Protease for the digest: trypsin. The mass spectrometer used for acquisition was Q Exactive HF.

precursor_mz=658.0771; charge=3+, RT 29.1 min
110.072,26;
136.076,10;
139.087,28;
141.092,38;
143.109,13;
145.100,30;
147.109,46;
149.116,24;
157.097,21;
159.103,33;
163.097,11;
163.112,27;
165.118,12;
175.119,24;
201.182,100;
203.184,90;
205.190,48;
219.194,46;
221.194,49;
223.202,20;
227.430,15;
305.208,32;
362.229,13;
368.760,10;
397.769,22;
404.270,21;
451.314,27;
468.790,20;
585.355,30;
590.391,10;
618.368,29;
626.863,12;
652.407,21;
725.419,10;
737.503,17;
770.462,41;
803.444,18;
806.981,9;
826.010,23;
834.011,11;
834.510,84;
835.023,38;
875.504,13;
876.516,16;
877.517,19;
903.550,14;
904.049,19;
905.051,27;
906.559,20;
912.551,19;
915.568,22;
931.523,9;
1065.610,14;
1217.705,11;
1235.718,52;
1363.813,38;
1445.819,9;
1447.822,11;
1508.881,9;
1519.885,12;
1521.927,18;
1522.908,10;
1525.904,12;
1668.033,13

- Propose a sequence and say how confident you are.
  [+304.2054]-K[+304.2054]GIEESLRK[+304.2054] [99%]

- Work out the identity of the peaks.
  y1	451.314
y4++	404.270
y5++	468.790
y6	1065.610
y8	1235.718
y8++	618.368
b1	737.503
b2++	397.769
b6++	626.863
b8	1521.927
y2-NH3	590.391
y8-H2O	1217.705
precursor-NH3+++	652.407
whole tag	305.208

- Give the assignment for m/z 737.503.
  The peak at m/z 737.503 is the ion b1, which here means the first residue (K), charge 1+.

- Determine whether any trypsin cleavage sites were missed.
  The count is 2, after K1 and R8.

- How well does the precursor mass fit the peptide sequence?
  Computed m/z 658.0821, giving -7.6 ppm error.